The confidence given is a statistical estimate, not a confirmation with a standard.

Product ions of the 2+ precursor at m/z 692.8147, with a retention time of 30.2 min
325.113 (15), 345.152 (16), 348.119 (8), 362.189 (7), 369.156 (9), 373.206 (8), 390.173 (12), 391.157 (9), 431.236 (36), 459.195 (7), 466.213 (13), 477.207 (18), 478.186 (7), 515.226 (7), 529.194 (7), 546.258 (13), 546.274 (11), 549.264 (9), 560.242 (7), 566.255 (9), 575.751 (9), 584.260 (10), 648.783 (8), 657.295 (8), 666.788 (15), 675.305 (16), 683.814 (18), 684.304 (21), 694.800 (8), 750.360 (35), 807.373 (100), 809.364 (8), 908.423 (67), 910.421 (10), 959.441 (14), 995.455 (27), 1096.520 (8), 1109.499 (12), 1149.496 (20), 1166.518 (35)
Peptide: AFGNSTGGFDGQAR
Match confidence: high
PTMs: none
Error: -1.4 ppm
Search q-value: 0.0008
Species: Homo sapiens
Neutral mass: 1383.615 Da
Ion assignments: y4 431.24, y5 546.26, y7 750.36, y8 807.37, y9 908.42, y10 995.46, y11 1109.50, y12 1166.52, y13^2 657.30, b4 390.17, b5 477.21, y12-NH3 1149.50, y13-NH3^2 648.78, b5-H2O 459.20, b6-H2O 560.24, p-H2O^2 683.81, p-NH3^2 684.30

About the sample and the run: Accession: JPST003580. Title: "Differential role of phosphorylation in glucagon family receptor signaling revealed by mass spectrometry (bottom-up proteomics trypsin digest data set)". The specimen is from Homo sapiens. FreeStyle 293-F lysates; anti-FLAG (or streptavidin) enrichment on AssayMap Bravo; reduction, alkylation, trypsin/Lys-C digest; nanoElute C18 80 min gradient on timsTOF Pro, DDA-PASEF and DIA-PASEF; Mascot search and Skyline quantification. Sample conditions: strain: FreeStyle 293-F; material: cells; treatment: biotinylated GCGR agonist; dose: 1 µM; time: 10 min. Cleavage enzyme: trypsin.